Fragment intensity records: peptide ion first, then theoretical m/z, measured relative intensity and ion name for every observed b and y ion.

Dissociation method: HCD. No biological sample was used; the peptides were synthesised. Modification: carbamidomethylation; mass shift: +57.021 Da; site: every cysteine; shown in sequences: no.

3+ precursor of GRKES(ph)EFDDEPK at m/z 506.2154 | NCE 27
> 147.113:20.0 (y1)
> 214.130:3.0 (b2)
> 244.166:100.0 (y2)
> 373.208:10.0 (y3)
> 471.267:10.0 (b4)
> 488.235:22.0 (y4)
> 515.206:12.0 (b8(2+))
> 572.719:41.0 (b9(2+))
> 603.262:28.0 (y5)
> 637.240:38.0 (b10(2+))
> 750.330:25.0 (y6)

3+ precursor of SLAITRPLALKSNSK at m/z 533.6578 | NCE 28
> 201.123:18.0 (b2)
> 272.160:7.0 (b3)
> 435.220:2.0 (y4)
> 557.341:1.0 (y10(2+))
> 563.315:1.0 (y5)
> 607.864:15.0 (y11(2+))
> 664.406:23.0 (y12(2+))
> 699.925:100.0 (y13(2+))

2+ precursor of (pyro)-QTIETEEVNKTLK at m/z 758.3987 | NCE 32
> 147.113:72.0 (y1)
> 213.087:43.0 (b2)
> 260.197:36.0 (y2)
> 326.171:81.0 (b3)
> 361.245:54.0 (y3)
> 416.250:6.0 (y7(2+))
> 455.214:57.0 (b4)
> 480.772:10.0 (y8(2+))
> 489.340:32.0 (y4)
> 531.295:74.0 (y9(2+))
> 556.261:40.0 (b5)
> 595.817:47.0 (y10(2+))
> 603.382:69.0 (y5)
> 652.359:17.0 (y11(2+))
> 702.451:58.0 (y6)
> 702.883:1.0 (y12(2+))
> 831.493:76.0 (y7)
> 913.415:10.0 (b8)
> 960.536:77.0 (y8)
> 1061.584:100.0 (y9)
> 1190.626:40.0 (y10)
> 1256.600:11.0 (b11)
> 1303.710:1.0 (y11)
> 1369.685:4.0 (b12)

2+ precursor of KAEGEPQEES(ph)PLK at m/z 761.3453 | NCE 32
> 147.113:46.4 (y1)
> 200.139:23.2 (b2)
> 260.197:15.9 (y2)
> 329.182:29.0 (b3)
> 357.250:65.2 (y3)
> 515.246:100.0 (b5)
> 524.248:17.4 (y4)
> 869.400:17.4 (b8)
> 998.443:15.9 (b9)
> 1007.445:92.8 (y8)
> 1193.509:17.4 (y10)
> 1393.588:21.7 (y12)

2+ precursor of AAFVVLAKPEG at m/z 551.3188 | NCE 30
> 143.081:10.0 (b2)
> 205.082:2.0 (y2)
> 290.150:100.0 (b3)
> 302.135:77.0 (y3)
> 357.213:3.0 (y7(2+))
> 389.218:49.0 (b4)
> 430.230:34.0 (y4)
> 480.282:2.0 (y9(2+))
> 488.287:16.0 (b5)
> 501.267:40.0 (y5)
> 601.371:6.0 (b6)
> 614.351:61.0 (y6)
> 672.408:3.0 (b7)
> 713.419:85.0 (y7)
> 812.488:20.0 (y8)
> 959.556:4.0 (y9)

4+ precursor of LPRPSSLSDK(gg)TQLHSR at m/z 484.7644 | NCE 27
> 175.119:4.0 (y1)
> 200.109:2.0 (y3(2+))
> 262.151:5.0 (y2)
> 366.860:2.0 (y8(3+))
> 371.204:6.0 (y6(2+))
> 395.871:9.0 (y9(3+))
> 399.210:9.0 (y3)
> 419.743:2.0 (b8(2+))
> 433.565:4.0 (y10(3+))
> 492.273:10.0 (y7(2+))
> 512.294:5.0 (y4)
> 549.786:13.0 (y8(2+))
> 575.971:7.0 (y14(3+))
> 593.302:46.0 (y9(2+))
> 608.322:100.0 (y15(3+))
> 638.362:19.0 (b6)
> 640.353:8.0 (y5)
> 649.844:4.0 (y10(2+))
> 741.400:6.0 (y6)
> 751.446:7.0 (b7)
> 785.403:3.0 (y13(2+))

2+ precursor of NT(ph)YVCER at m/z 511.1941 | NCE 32
> 175.119:12.0 (y1)
> 282.134:3.0 (y4(2+))
> 296.064:7.0 (b2)
> 304.162:9.0 (y2)
> 363.666:7.0 (y5(2+))
> 459.128:1.0 (b3)
> 464.192:78.0 (y3)
> 563.261:100.0 (y4)
> 726.324:61.0 (y5)

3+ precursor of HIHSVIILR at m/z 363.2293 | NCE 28
> 175.119:20.0 (y1)
> 194.608:11.0 (b3(2+))
> 201.147:1.0 (y3(2+))
> 238.124:19.0 (b4(2+))
> 251.150:11.0 (b2)
> 257.689:3.0 (y4(2+))
> 287.658:8.0 (b5(2+))
> 288.203:24.0 (y2)
> 344.200:2.0 (b6(2+))
> 388.209:13.0 (b3)
> 401.287:75.0 (y3)
> 419.269:1.0 (y7(2+))
> 475.241:16.0 (b4)
> 514.371:100.0 (y4)
> 574.310:10.0 (b5)
> 613.440:11.0 (y5)
> 687.394:3.0 (b6)
> 700.472:7.0 (y6)

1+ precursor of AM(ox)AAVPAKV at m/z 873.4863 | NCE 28
> 219.080:4.0 (b2)
> 246.181:8.0 (y2)
> 290.117:6.0 (b3)
> 317.218:2.0 (y3)
> 361.154:27.0 (b4)
> 414.271:100.0 (y4)
> 460.222:15.0 (b5)
> 513.340:8.0 (y5)
> 557.275:1.0 (b6)
> 584.377:3.0 (y6)
> 628.312:4.0 (b7)
> 655.414:4.0 (y7)

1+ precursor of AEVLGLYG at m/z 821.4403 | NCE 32
> 201.087:75.0 (b2)
> 239.103:44.0 (y2)
> 300.155:100.0 (b3)
> 352.187:6.0 (y3)
> 409.208:3.0 (y4)
> 413.239:13.0 (b4)
> 470.261:62.0 (b5)
> 522.292:5.0 (y5)
> 583.345:18.0 (b6)
> 746.408:2.0 (b7)